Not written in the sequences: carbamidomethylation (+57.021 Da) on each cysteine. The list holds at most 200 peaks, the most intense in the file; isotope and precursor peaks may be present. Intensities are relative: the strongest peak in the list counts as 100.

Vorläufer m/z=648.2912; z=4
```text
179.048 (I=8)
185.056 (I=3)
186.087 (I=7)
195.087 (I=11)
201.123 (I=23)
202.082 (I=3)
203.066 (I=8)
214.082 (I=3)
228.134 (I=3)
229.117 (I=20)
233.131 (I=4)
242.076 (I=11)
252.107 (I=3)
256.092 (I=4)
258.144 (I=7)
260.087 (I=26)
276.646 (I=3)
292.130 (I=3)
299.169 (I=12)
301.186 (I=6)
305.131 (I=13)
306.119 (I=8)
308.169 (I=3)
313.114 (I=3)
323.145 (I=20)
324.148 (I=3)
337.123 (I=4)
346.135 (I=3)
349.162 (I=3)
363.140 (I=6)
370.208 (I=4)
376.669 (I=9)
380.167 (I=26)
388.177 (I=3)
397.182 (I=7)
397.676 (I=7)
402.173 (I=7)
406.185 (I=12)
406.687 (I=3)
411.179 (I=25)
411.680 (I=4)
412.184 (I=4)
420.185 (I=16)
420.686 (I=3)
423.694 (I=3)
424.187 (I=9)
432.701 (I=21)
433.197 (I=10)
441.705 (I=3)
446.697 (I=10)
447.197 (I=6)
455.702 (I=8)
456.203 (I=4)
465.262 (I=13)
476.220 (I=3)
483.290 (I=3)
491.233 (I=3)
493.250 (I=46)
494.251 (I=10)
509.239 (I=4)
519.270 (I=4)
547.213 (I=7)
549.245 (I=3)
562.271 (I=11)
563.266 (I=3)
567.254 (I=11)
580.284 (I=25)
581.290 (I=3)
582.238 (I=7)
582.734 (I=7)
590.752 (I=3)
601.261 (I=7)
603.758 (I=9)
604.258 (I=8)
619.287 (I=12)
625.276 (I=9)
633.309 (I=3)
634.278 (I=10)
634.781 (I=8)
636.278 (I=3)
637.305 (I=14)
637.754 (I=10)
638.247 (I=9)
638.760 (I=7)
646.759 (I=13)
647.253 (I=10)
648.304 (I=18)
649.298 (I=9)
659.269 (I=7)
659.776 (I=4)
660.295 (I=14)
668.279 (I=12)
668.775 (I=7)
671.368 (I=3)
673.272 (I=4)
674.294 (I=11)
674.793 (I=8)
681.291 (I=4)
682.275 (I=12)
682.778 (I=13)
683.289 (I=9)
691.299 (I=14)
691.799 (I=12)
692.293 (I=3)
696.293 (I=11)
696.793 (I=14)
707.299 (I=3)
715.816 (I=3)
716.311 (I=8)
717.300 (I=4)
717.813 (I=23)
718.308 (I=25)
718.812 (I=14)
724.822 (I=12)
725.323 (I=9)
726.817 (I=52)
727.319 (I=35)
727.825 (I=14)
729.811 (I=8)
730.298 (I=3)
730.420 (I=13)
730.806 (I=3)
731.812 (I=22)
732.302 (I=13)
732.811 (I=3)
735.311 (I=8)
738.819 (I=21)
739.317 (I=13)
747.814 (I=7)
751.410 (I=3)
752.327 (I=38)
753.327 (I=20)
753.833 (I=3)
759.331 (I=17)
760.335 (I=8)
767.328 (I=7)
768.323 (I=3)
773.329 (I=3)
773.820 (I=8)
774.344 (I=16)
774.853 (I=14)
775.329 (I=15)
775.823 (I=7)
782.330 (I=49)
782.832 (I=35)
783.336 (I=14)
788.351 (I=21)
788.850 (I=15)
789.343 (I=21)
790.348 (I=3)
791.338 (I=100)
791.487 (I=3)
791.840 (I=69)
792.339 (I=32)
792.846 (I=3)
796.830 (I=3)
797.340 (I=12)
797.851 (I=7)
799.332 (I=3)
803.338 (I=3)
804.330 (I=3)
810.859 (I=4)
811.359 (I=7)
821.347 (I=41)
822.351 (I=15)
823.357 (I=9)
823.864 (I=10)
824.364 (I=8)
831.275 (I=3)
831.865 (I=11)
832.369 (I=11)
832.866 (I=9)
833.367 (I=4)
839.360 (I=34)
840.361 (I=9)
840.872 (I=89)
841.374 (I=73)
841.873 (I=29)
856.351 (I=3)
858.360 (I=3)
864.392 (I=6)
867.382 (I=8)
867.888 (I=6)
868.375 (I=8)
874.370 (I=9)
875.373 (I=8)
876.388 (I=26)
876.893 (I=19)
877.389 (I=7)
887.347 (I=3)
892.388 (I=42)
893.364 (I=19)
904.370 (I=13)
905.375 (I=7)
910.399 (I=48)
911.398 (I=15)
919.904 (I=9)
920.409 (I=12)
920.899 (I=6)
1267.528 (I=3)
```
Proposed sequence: ANHGLSGDSAVEANSYLDYAINALS plus a calcium ion in place of two protons (+37.947 Da), site not determined
Probability: 0.40
Measured neutral mass: 2589.136 Da
Fragment ions: 186.087 b2, 201.123 y2-H2O, 242.076 internal-SGD-H2O, 258.144 internal-GLS, 260.087 internal-SGD, 299.169 internal-AIN, 305.131 b3-H2O, 306.119 b3-NH3, 308.169 internal-HGL, 323.145 b3, 324.148 b3 13C, 363.140 b4-NH3, 370.208 internal-AINA, 376.669 b8++, 380.167 b4, 411.179 b9-H2O++, 411.680 b9-H2O++ 13C, 412.184 b9-H2O++ 13C2, 420.185 b9++, 420.686 b9++ 13C, 446.697 b10-H2O++, 447.197 b10-H2O++ 13C, 455.702 b10++, 456.203 b10++ 13C, 476.220 b5-NH3, 493.250 b5, 494.251 b5 13C, 562.271 b6-H2O, 580.284 b6, 581.290 b6 13C, 619.287 b7-H2O, 637.305 b7, 735.311 b8-NH3, 752.327 b8, 753.327 b8 13C, 821.347 b9-H2O, 822.351 b9-H2O 13C, 823.357 b9-H2O 13C2, 824.364 b9-H2O 13C3, 839.360 b9, 840.361 b9 13C, 887.347 y8-NH3, 892.388 b10-H2O, 893.364 b10-NH3, 904.370 y8, 905.375 y8 13C, 910.399 b10, 911.398 b10 13C

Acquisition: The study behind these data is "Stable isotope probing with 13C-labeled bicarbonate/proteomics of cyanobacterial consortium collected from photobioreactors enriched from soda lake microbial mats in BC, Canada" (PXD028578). This sample is of Phormidium sp. OSCR origin. Sample details: material: cell pellet; treatment: 13C-bicarbonate (2% 13C); setting: stirred photobioreactor, 16:8 h light:dark. Protease used: trypsin. Acquisition: HCD on Q Exactive.